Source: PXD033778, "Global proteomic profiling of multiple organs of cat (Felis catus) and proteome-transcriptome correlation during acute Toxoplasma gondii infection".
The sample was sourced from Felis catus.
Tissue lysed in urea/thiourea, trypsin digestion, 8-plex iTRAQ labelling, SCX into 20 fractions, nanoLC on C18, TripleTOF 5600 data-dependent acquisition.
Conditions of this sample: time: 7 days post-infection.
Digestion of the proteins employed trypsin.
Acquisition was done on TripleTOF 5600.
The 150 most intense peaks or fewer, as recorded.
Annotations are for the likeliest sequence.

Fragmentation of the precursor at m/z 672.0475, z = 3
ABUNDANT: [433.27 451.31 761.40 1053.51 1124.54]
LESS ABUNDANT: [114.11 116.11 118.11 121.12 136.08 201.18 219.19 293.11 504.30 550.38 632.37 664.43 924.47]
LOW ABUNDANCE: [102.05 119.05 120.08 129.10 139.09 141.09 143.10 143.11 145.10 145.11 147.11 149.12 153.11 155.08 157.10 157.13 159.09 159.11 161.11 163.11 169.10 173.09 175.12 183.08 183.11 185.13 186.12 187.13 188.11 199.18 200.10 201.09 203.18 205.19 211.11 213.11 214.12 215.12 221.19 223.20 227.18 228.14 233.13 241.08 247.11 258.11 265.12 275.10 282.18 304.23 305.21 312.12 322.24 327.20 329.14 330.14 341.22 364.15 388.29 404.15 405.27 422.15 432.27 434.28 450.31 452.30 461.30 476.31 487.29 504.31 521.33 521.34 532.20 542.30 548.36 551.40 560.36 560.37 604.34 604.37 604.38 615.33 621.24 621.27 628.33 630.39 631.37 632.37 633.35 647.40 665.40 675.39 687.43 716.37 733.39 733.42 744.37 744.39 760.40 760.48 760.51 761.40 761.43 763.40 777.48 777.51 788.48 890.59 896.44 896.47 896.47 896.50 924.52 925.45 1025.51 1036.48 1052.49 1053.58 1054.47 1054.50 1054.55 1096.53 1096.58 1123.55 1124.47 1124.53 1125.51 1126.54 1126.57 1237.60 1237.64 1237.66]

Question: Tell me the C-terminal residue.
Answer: That is lysine (K).

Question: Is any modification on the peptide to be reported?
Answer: Yes, the peptide has an iTRAQ 8-plex tag on the N-terminus and an iTRAQ 8-plex tag on K12.

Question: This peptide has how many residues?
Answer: Its length is 12 residues.

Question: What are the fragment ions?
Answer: Imm-E = 102.05, tag reporter = 114.11, tag reporter = 116.11, tag reporter = 118.11, tag reporter = 121.12, Imm-Y = 136.08, internal AL = 185.13, intact tag = 305.21, internal AQE = 329.14, internal EYE-18 = 404.15, a1 = 405.27, internal EYE = 422.15, b1 = 433.27, y1 = 451.31, a2 = 476.31, b2-17 = 487.29, b2 = 504.30, y2 = 550.38, a3 = 604.37, b3-17 = 615.33, b3 = 632.37, y3-17 = 647.40, y3 = 664.43, b4-17 = 744.37, y4-17 = 760.48, b4 = 761.40, y4 = 777.51, y5 = 890.59, a5 = 896.47, b5 = 924.47, a6 = 1025.51, b6-17 = 1036.48, b6 = 1053.51, b7 = 1124.54, b8 = 1237.64

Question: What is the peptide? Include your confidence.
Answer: [iTRAQ8plex]-QAQEYEALLNVK[iTRAQ8plex]
ID confidence: firm, 99%